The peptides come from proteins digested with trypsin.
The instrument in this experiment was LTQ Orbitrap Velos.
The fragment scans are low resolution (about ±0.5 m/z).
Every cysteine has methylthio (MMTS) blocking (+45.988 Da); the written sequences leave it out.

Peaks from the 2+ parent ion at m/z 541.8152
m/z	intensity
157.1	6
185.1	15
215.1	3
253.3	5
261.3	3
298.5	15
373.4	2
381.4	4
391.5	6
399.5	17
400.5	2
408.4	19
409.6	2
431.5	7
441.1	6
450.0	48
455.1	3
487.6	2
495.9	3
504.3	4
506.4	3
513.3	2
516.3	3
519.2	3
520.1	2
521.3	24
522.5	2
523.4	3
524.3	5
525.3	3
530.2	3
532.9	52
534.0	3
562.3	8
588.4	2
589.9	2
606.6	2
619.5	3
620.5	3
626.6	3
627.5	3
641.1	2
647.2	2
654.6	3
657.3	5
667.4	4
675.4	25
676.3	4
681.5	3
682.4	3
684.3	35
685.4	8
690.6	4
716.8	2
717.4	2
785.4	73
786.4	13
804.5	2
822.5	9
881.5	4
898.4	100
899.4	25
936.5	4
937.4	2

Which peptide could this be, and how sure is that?
AIITYLFNK
Certainty: 99%

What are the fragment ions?
157.1 is a2; 185.1 is b2; 450.0 is y7 2+; 504.3 is y4-NH3; 521.3 is y4; 522.5 is y4 13C; 532.9 is p-H2O 2+; 562.3 is b5; 657.3 is b6-H2O; 667.4 is y5-NH3; 675.4 is b6; 676.3 is b6 13C; 684.3 is y5; 685.4 is y5 13C; 785.4 is y6; 786.4 is y6 13C; 804.5 is b7-H2O; 822.5 is b7; 881.5 is y7-NH3; 898.4 is y7; 899.4 is y7 13C; 936.5 is b8; 937.4 is b8 13C